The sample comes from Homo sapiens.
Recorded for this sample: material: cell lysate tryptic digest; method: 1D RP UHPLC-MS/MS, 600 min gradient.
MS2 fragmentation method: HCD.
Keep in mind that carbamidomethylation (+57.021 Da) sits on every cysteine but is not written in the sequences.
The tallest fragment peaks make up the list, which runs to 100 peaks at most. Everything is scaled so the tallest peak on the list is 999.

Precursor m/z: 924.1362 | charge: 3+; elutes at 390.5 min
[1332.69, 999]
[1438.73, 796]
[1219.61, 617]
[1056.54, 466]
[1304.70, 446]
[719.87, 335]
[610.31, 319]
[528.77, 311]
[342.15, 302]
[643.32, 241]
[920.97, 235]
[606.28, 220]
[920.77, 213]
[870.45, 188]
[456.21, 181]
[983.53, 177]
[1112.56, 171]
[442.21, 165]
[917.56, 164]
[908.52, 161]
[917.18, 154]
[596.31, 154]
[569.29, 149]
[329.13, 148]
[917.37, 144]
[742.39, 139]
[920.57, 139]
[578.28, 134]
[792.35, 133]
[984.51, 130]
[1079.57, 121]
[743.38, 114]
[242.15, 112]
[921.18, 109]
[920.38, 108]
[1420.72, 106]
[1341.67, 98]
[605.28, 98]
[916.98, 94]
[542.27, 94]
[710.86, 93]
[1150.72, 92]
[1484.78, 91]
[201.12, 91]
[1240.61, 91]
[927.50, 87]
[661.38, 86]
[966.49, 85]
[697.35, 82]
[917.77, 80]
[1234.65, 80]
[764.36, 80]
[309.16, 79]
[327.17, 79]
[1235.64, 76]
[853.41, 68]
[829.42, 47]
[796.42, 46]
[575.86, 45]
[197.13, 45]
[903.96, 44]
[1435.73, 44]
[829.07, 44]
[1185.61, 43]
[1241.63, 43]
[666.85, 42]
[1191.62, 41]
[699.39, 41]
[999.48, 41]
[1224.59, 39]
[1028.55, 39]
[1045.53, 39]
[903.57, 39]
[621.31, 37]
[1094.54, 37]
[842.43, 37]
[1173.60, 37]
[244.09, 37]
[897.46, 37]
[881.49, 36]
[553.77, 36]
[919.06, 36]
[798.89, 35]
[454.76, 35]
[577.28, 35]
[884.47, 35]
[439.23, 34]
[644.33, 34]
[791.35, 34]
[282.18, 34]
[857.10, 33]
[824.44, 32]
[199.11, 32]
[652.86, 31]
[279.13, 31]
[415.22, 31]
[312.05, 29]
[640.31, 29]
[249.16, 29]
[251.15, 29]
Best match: LQGRPFVEEYIPTQEIQVTSIHW
How sure: 0.90
Molecular formula: C128H192N32O37
Precursor error: -9.3 ppm
Cleavages seen: 14 of 22
Neutral mass: 2769.387 Da
Peak labels:
- int(PT), 199.11
- int(VT), 201.12
- b2, 242.15
- int(IH), 251.15
- int(PTQ-H2O), 309.16
- int(PTQ), 327.17
- y2, 342.15
- int(PTQE), 456.21
- b9++, 528.77
- y4, 542.27
- int(PTQEI), 569.29
- b10++, 610.31
- y5, 643.32
- b11++, 666.85
- int(PTQEIQ), 697.35
- b6, 699.39
- y12-H2O++, 710.86
- y12++, 719.87
- y6, 742.39
- y7-NH3, 853.41
- y7, 870.45
- b8, 927.50
- y8, 983.53
- a9, 1028.55
- b9, 1056.54
- y9, 1112.56
- a10, 1191.62
- b10, 1219.61
- a11, 1304.70
- b11, 1332.69
- y11, 1341.67
- y12-H2O, 1420.72
- y12, 1438.73